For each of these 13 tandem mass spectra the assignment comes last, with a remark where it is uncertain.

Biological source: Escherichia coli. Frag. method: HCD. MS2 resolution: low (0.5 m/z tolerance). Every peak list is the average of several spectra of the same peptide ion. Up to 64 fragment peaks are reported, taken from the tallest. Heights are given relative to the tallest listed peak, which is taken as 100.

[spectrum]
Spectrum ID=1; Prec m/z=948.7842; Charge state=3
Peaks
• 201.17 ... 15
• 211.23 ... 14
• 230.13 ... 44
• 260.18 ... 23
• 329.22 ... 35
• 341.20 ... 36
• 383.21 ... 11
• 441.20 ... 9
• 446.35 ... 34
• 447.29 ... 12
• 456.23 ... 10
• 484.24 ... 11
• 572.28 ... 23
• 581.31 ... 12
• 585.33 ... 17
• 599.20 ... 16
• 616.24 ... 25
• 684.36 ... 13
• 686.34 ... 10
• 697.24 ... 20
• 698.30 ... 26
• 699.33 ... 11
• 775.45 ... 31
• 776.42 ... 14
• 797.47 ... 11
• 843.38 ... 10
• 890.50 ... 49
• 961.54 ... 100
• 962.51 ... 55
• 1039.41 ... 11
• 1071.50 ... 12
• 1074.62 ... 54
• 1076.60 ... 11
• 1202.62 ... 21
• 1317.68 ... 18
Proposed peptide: NDVDDGVQDIQNDVN[+0.9840]QLADSLESVLK
Chance of being right: 85%
Could also be: NDVDDGVQDIQN[+0.9840]DVNQLADSLESVLK (15%)
Too few site-determining ions to place the modification firmly.
Theoretical neutral mass: 2843.3309 Da | Bonds covered: 13 of 25 | Protein match: Uncharacterized protein YgaM (ygaM, P0ADQ7)
Peak labels under the best match:
- b2, 230.13
- y2, 260.18
- b3, 329.22
- y3-H2O, 341.20
- y4, 446.35
- y4 M+1, 447.29
- b6-NH3, 599.20
- b6, 616.24
- b7-H2O, 697.24
- b7-NH3, 698.30
- b7-NH3 M+1, 699.33
- y7, 775.45
- y7 M+1, 776.42
- b8, 843.38
- y8, 890.50
- y9, 961.54
- y9 M+1, 962.51
- b10, 1071.50
- y10, 1074.62
- y11, 1202.62
- y12, 1317.68

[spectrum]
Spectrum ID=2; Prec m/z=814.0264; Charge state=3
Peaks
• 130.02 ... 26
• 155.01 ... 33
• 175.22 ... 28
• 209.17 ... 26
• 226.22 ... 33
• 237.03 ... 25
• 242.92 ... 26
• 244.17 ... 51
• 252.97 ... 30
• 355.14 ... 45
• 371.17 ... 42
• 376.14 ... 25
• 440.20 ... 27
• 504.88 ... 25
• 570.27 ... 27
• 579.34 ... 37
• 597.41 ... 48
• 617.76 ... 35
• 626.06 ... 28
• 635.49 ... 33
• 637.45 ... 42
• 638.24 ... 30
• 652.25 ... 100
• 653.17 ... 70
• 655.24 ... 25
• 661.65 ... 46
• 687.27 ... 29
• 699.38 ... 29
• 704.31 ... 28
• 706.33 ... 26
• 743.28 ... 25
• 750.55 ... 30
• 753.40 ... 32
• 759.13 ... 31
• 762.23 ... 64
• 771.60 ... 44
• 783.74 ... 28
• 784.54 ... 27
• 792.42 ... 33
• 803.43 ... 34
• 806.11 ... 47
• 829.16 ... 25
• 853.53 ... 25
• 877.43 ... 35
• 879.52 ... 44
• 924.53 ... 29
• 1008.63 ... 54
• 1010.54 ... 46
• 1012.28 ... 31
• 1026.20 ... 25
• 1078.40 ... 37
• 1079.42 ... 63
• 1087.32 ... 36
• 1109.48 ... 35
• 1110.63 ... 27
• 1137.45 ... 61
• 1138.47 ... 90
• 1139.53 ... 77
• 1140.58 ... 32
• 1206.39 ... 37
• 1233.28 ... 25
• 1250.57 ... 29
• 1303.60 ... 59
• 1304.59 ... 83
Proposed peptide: DVRPPAGWEEPGASNN[+0.9840]SGDN[+0.9840]GSPK
Chance of being right: 80%
Could also be: DVRPPAGWEEPGASN[+0.9840]NSGDN[+0.9840]GSPK (10%)
Too few site-determining ions to place the modification firmly.
Protein match: ATP-dependent zinc metalloprotease FtsH (ftsH, P0AAI3)
Peak labels under the best match:
- y1-NH3, 130.02
- y2-H2O, 226.22
- y2, 244.17
- b3, 371.17
- b8 2+ or a4, 440.20
- b9 2+, 504.88
- b11 2+, 617.76
- y14 2+, 652.25
- y8, 762.23
- y9, 877.43
- b8, 879.52
- b9, 1008.63
- y11, 1078.40
- b10, 1137.45
- y13, 1206.39
- y14, 1303.60

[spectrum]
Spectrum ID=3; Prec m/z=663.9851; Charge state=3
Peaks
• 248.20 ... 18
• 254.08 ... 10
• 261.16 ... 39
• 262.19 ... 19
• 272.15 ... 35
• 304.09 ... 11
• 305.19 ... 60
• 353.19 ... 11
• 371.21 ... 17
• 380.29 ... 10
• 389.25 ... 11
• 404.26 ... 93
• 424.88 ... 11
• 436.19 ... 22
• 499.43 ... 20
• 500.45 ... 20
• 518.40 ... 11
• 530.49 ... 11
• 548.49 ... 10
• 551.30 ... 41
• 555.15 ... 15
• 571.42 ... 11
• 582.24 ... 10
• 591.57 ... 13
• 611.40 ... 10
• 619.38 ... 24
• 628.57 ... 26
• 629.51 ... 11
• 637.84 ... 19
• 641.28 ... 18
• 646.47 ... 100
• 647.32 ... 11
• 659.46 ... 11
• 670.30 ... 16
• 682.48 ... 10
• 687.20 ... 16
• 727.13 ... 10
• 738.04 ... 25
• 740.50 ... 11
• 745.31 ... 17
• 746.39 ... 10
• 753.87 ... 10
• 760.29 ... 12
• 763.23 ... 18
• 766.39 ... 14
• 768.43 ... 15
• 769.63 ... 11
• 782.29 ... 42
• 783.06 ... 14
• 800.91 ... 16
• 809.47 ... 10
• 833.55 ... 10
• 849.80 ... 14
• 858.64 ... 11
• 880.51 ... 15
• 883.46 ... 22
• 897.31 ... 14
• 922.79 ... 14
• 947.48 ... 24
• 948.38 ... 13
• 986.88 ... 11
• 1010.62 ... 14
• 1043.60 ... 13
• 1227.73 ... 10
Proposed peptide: KLM[+15.9949]TEFNYN[+0.9840]SVM[+15.9949]QVPR
Chance of being right: 98%
Theoretical neutral mass: 1988.9336 Da | Bonds covered: 10 of 15 | Protein match: Large ribosomal subunit protein uL5 (rplE, P62399)
Peak labels:
- y2-H2O, 254.08
- y2, 272.15
- y3-H2O, 353.19
- y3, 371.21
- b3, 389.25
- y4, 499.43
- b5, 619.38
- y5, 646.47
- y5 M+1, 647.32
- y6, 745.31
- b6, 766.39
- b7, 880.51
- y8, 947.48
- y8 M+1, 948.38
- b8, 1043.60

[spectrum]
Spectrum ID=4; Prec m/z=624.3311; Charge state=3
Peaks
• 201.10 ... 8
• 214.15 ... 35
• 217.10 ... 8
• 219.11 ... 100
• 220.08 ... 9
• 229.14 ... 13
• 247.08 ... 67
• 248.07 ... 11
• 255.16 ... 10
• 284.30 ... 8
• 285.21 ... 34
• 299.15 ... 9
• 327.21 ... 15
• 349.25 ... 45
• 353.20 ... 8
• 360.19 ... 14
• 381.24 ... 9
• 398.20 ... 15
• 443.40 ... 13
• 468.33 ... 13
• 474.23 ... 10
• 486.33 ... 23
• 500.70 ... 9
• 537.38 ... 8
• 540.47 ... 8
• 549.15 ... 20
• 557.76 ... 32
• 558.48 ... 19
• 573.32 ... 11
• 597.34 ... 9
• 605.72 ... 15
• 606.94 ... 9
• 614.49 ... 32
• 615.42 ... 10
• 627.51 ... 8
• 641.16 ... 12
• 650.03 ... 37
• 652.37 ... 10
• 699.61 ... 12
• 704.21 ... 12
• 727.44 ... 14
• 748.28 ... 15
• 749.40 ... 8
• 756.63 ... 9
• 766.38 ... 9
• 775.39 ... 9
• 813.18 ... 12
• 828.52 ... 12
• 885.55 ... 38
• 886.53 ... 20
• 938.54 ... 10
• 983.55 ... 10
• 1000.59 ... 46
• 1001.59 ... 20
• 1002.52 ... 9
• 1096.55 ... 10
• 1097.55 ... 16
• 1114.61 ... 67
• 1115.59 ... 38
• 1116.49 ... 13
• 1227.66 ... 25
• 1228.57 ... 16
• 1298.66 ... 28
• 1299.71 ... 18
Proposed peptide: N[+0.9840]MINVALNN[+0.9840]GTL[+6.0201]QHPVK
Chance of being right: 85%
Could also be: NMIN[+0.9840]VALNN[+0.9840]GTL[+6.0201]QHPVK (10%)
Too few site-determining ions to place the modification firmly.
Theoretical neutral mass: 1869.9714 Da | Bonds covered: 10 of 16 | Protein match: Small ribosomal subunit protein uS5 (rpsE, P0A7W1)
Peak labels under the best match:
- a2, 219.11
- y2-NH3 or b2-H2O, 229.14
- b2, 247.08
- b3, 360.19
- y8 2+, 443.40
- b4, 474.23
- y9 2+, 500.70
- y10 2+, 557.76
- b5, 573.32
- y11 2+, 614.49
- y12 2+, 650.03
- y13 2+, 699.61
- y6, 727.44
- y14 2+, 756.63
- y15 2+, 813.18
- y7, 828.52
- y8, 885.55
- y8 M+1, 886.53
- y9-NH3, 983.55
- y9, 1000.59
- y9 M+1, 1001.59
- y10-H2O, 1096.55
- y10-NH3, 1097.55
- y10, 1114.61
- y10 M+1, 1115.59
- y11, 1227.66
- y11 M+1, 1228.57
- y12, 1298.66
- y12 M+1, 1299.71

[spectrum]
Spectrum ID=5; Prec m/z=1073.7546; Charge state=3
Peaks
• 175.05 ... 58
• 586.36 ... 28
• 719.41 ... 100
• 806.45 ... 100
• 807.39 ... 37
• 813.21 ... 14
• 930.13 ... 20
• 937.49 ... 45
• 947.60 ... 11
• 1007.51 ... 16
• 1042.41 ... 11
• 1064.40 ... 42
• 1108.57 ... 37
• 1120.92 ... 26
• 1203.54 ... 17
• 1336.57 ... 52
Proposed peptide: NASNDGSEGM[+15.9949]LGAGTGM[+15.9949]DAN[+0.9840]GGNGNMSSEEQAR
Chance of being right: 80%
Could also be: NASNDGSEGM[+15.9949]LGAGTGM[+15.9949]DANGGN[+0.9840]GNMSSEEQAR (5%)
Too few site-determining ions to place the modification firmly.
Protein match: Peptidoglycan-associated lipoprotein (pal, P0A912)
Peak labels under the best match:
- y1, 175.05
- y6, 719.41
- y7, 806.45
- y7 M+1, 807.39
- y8, 937.49
- y22 2+, 1064.40
- y10, 1108.57
- y23 2+, 1120.92
- b13-NH3, 1203.54
- y13, 1336.57

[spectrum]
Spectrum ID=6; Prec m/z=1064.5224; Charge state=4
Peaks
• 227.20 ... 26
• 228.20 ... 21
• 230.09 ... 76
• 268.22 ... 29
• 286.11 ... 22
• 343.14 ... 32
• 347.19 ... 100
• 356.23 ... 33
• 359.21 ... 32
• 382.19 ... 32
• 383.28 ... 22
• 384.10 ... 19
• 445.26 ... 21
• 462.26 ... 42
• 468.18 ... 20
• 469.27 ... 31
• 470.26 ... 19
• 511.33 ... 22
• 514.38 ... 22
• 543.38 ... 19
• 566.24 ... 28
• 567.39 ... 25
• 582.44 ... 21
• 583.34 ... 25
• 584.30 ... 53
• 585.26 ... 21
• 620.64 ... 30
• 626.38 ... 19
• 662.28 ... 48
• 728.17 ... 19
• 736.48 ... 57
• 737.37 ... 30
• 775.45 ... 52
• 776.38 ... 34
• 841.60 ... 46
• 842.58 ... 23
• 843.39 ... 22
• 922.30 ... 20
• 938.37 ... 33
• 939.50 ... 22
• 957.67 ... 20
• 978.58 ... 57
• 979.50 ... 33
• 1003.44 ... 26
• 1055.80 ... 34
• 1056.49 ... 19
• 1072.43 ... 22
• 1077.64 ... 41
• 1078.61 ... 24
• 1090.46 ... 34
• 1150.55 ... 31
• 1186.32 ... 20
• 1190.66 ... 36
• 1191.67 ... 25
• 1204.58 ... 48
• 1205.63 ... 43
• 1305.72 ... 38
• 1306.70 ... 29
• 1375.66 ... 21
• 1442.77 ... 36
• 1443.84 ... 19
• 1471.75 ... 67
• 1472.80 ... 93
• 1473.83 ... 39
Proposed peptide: DNLPEELNFKPVADAIFN[+0.9840]GGLVGEN[+0.9840]GAPGINSDIITVDGDR
Chance of being right: 55%
Could also be: DNLPEELN[+0.9840]FKPVADAIFN[+0.9840]GGLVGENGAPGINSDIITVDGDR (10%); DNLPEELNFKPVADAIFN[+0.9840]GGLVGENGAPGIN[+0.9840]SDIITVDGDR (5%); DNLPEELN[+0.9840]FKPVADAIFNGGLVGEN[+0.9840]GAPGINSDIITVDGDR (5%)
Too few site-determining ions to place the modification firmly.
Peak labels under the best match:
- b2, 230.09
- b3, 343.14
- y3, 347.19
- y4, 462.26
- y6, 662.28
- y14 2+, 736.48
- y7, 775.45
- y7 M+1, 776.38
- b17 2+, 957.67
- y9, 1003.44
- b9 or b20 2+, 1072.43
- y10, 1090.46
- y11, 1204.58
- y11 M+1, 1205.63
- y14, 1471.75

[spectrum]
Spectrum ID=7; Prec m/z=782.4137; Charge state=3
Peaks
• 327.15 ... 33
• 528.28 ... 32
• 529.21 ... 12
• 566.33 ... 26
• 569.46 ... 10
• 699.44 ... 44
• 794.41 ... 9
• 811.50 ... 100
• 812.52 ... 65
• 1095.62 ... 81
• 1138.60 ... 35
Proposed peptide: NYHIAVLPGDGIGPEVM[+15.9949]TQAL[+6.0201]K
Chance of being right: 90%
Theoretical neutral mass: 2344.2192 Da | Bonds covered: 6 of 21 | Protein match: 3-isopropylmalate dehydrogenase (leuB, P30125)
Peak labels:
- b4, 528.28
- b4 M+1, 529.21
- y5, 566.33
- b11 2+, 569.46
- b7-NH3 or y7-H2O, 794.41
- b7, 811.50
- y7, 812.52
- y10, 1095.62

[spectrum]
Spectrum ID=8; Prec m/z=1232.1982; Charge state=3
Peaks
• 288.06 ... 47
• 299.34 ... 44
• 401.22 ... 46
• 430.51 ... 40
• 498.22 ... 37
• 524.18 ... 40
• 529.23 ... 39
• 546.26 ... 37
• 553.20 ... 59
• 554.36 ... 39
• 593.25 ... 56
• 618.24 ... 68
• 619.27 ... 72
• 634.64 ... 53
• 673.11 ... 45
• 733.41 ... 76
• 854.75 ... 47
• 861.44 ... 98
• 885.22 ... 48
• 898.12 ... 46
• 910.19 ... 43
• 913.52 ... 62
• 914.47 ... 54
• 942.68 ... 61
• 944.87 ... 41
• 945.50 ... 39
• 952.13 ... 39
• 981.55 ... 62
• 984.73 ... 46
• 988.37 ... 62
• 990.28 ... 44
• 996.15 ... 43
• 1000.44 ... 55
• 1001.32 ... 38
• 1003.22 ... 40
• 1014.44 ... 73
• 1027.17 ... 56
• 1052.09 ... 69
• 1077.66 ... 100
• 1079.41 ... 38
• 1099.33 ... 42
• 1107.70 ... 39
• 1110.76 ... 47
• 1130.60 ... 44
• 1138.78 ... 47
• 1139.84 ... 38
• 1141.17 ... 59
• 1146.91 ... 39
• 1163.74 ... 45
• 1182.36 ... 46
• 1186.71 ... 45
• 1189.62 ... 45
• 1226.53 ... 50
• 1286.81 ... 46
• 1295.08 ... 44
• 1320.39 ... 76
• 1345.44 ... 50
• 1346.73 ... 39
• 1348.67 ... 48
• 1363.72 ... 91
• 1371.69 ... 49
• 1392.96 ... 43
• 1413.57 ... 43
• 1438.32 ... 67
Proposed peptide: GETQINSDLTGYGQWEYNFQGNN[+0.9840]SEGADAQTGNK
Chance of being right: 30%
Could also be: GETQINSDLTGYGQWEYNFQGN[+0.9840]NSEGADAQTGNK (20%)
Too few site-determining ions to place the modification firmly.
Peak labels under the best match:
- b3, 288.06
- b5, 529.23
- y6, 618.24
- y7, 733.41
- y9, 861.44
- y10, 990.28
- y11, 1077.66
- precursor-H2O 3+, 1226.53
- y14, 1363.72

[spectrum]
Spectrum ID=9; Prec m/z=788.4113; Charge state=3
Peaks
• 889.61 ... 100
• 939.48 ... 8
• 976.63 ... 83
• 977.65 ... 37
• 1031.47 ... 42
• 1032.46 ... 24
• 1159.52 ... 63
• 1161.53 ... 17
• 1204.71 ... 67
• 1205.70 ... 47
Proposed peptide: GNDMISHLYQPMSPSVLNL[+6.0201]IK
Chance of being right: 60%
Peak labels:
- y8, 889.61
- y9, 976.63
- y9 M+1, 977.65
- b9, 1031.47
- b9 M+1, 1032.46
- b10, 1159.52
- y11, 1204.71
- y11 M+1, 1205.70

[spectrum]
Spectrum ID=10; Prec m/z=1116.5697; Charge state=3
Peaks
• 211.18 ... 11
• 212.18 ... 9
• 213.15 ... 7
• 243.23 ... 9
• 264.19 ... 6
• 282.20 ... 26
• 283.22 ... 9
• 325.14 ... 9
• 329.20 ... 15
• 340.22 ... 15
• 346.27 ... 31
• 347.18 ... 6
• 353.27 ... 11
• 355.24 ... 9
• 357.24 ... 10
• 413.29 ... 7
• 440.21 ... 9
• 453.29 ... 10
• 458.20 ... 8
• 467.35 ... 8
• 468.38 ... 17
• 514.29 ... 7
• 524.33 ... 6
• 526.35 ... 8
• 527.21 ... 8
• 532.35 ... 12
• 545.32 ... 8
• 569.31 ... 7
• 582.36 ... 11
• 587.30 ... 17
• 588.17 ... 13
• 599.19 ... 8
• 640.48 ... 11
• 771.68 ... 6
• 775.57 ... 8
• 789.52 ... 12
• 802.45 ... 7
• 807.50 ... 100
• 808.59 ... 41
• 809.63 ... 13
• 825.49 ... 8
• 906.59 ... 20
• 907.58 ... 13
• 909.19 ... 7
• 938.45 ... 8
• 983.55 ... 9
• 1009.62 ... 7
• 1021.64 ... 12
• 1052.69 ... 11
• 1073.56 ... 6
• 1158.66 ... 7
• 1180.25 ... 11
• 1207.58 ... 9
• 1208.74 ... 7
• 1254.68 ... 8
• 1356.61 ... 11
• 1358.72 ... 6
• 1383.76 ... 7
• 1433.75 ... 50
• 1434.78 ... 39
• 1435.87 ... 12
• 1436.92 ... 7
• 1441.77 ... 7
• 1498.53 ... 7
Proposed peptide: APLANN[+0.9840]GSVL[+6.0201]EQSTPNKWPEWDVPGGQL[+6.0201]TTK
Chance of being right: 85%
Theoretical neutral mass: 3346.6872 Da | Bonds covered: 13 of 30 | Protein match: Glucose-1-phosphatase (agp, P19926)
Peak labels:
- b3-H2O, 264.19
- b3, 282.20
- b4, 353.27
- b9 2+, 413.29
- b5, 467.35
- y4, 468.38
- b6, 582.36
- y8-H2O, 789.52
- y21 3+, 802.45
- y8, 807.50
- y8 M+1, 808.59
- b9, 825.49
- y9, 906.59
- y9 M+1, 907.58
- y10, 1021.64
- b11, 1073.56
- y11, 1207.58
- y11 M+1, 1208.74
- y25 2+, 1383.76
- y13, 1433.75
- y13 M+1, 1434.78
- y27 2+, 1498.53

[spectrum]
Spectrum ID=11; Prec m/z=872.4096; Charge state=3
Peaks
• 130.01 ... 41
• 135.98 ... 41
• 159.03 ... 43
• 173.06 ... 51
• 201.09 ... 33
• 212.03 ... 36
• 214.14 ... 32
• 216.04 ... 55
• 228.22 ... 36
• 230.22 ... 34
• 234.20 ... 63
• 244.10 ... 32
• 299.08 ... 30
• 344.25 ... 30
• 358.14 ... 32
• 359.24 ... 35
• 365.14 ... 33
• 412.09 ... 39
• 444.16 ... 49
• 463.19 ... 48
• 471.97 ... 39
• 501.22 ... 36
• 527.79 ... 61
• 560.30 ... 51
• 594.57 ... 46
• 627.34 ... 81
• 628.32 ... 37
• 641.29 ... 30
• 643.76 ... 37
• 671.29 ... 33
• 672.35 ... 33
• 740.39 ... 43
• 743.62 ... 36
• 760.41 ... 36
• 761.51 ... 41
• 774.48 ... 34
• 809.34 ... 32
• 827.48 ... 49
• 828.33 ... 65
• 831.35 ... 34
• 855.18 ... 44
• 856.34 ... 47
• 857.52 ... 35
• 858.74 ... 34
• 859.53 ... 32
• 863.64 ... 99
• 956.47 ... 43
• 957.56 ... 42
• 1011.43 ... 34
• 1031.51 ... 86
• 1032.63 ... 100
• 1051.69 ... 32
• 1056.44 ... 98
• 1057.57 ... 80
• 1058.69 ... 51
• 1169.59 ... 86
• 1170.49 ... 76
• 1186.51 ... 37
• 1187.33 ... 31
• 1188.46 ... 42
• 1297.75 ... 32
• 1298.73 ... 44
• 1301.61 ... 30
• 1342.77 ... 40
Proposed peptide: DAN[+0.9840]GIN[+0.9840]SNATSASLQLTQSIFDMSK
Chance of being right: 45%
Could also be: DAN[+0.9840]GINSN[+0.9840]ATSASLQLTQSIFDMSK (45%); DANGIN[+0.9840]SN[+0.9840]ATSASLQLTQSIFDMSK (5%)
Too few site-determining ions to place the modification firmly.
Protein match: Outer membrane protein TolC (tolC, P02930)
Peak labels under the best match:
- a2, 159.03
- y2, 234.20
- b4, 359.24
- y3, 365.14
- y5, 627.34
- y5 M+1, 628.32
- y6, 740.39
- y7, 827.48
- y15 2+, 828.33
- y9, 1056.44
- y9 M+1, 1057.57
- y10, 1169.59
- y10 M+1, 1170.49
- y11, 1297.75
- b14-NH3, 1301.61

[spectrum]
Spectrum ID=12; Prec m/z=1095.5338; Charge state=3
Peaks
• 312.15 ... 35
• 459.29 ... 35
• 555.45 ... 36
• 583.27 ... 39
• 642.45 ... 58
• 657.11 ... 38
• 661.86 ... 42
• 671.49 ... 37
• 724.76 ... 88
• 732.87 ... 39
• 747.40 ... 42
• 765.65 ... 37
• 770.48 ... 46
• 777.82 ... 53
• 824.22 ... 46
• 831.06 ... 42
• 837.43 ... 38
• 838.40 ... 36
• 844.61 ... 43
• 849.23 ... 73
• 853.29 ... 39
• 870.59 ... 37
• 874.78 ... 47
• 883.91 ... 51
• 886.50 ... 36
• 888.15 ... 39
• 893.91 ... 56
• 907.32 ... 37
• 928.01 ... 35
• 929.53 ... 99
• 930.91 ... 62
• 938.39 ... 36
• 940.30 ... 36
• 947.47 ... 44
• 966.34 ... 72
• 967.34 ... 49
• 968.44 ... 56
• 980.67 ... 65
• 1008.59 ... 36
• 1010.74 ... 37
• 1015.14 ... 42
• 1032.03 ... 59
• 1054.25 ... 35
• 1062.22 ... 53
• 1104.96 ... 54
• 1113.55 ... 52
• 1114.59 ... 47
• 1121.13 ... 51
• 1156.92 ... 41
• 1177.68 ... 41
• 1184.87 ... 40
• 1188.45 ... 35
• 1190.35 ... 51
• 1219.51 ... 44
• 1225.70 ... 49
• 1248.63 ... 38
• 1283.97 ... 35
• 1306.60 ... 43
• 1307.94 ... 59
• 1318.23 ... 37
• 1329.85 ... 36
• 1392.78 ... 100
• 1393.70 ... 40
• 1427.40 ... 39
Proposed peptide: EAEGSHIMLGAQNVDLNLSGAFTGETSAAM[+15.9949]L[+6.0201]K
Chance of being right: 90%
Theoretical neutral mass: 3283.5796 Da | Bonds covered: 7 of 31 | Protein match: Triosephosphate isomerase (tpiA, P0A858)
Peak labels:
- y5, 555.45
- y6, 642.45
- y9, 929.53
- b9, 968.44
- y11, 1177.68
- y12, 1248.63
- y14, 1392.78
- y14 M+1, 1393.70

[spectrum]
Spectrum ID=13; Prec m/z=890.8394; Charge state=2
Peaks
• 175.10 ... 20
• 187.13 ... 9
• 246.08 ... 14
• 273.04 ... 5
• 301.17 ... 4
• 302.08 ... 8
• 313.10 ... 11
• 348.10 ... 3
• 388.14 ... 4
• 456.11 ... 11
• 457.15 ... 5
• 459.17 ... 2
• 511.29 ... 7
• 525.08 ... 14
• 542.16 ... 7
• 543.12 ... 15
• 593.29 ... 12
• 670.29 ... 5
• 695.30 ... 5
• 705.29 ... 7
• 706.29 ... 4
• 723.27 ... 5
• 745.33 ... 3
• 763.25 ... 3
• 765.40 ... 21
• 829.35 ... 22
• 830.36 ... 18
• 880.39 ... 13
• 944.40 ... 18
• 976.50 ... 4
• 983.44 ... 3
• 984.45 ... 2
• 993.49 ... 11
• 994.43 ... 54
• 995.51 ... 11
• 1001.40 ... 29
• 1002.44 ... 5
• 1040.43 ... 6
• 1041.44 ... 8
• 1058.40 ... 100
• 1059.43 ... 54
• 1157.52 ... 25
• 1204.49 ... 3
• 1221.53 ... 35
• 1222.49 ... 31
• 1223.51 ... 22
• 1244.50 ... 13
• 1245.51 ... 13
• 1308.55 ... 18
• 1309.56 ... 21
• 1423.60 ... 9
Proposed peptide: GN[+0.9840]GENSYGGN[+0.9840]GDM[+15.9949]TYAR
Chance of being right: 85%
Could also be: GNGEN[+0.9840]SYGGN[+0.9840]GDM[+15.9949]TYAR (15%)
Too few site-determining ions to place the modification firmly.
Theoretical neutral mass: 1779.6642 Da | Bonds covered: 8 of 16 | Protein match: Outer membrane porin F (ompF, P02931)
Peak labels under the best match:
- y1, 175.10
- y2, 246.08
- b5-NH3, 456.11
- b6-H2O, 542.16
- b6-NH3, 543.12
- a7, 695.30
- b7-H2O, 705.29
- b7, 723.27
- b8-NH3, 763.25
- y7, 829.35
- y8, 944.40
- y9-H2O, 983.44
- y9, 1001.40
- y9 M+1, 1002.44
- y10-H2O, 1040.43
- y10-NH3, 1041.44
- y10, 1058.40
- y10 M+1, 1059.43
- y11-NH3, 1204.49
- y11, 1221.53
- y11 M+1, 1222.49
- y12, 1308.55